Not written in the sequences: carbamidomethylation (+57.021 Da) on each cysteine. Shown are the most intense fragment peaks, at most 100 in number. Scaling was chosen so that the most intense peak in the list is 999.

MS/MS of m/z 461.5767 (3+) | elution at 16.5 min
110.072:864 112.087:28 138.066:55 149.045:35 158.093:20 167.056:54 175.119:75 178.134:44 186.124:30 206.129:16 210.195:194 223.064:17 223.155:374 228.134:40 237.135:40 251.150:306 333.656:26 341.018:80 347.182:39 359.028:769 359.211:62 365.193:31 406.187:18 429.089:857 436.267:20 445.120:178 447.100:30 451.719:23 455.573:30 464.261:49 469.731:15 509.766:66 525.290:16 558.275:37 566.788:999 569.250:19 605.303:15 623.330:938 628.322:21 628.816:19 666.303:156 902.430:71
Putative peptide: HLNVPRPYACR
Confidence: 0.99
Mods: only the fixed ones
Calculated mass: 1381.7037 Da
Intensity explained: 63%
Cleavages seen: 8 of 10
From protein: Zinc finger protein 644 (ZNF644, Q9H582)
Organism: Homo sapiens
Order not shown by the fragments: P5-R6, A9-C10
Fragment ions: y1 = 175.119 | y3 = 406.187 | y4 = 569.250 | y5 = 666.303 | y5(2+) = 333.656 | y8(2+) = 509.766 | y9(2+) = 566.788 | y10(2+) = 623.330 | b2 = 251.150 | b3 = 365.193 | b4 = 464.261 | b6(2+) = 359.211 | y1-NH3 = 158.093 | y7-NH3 = 902.430 | y7-NH3(2+) = 451.719 | y9-NH3(2+) = 558.275 | b3-H2O = 347.182 | a2 = 223.155 | a4 = 436.267 | prec-H2O(3+) = 455.573 | internal LN = 228.134 | imm(H) = 110.072 | imm(R-NH3) = 112.087

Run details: Organism: Homo sapiens. Experimental condition: strain: U2OS; material: cells; extract: SUMO-modified peptides enriched; method: Q Exactive HF, fractionated; fraction: fraction 6. The protease used was trypsin. Ion dissociation was performed by HCD.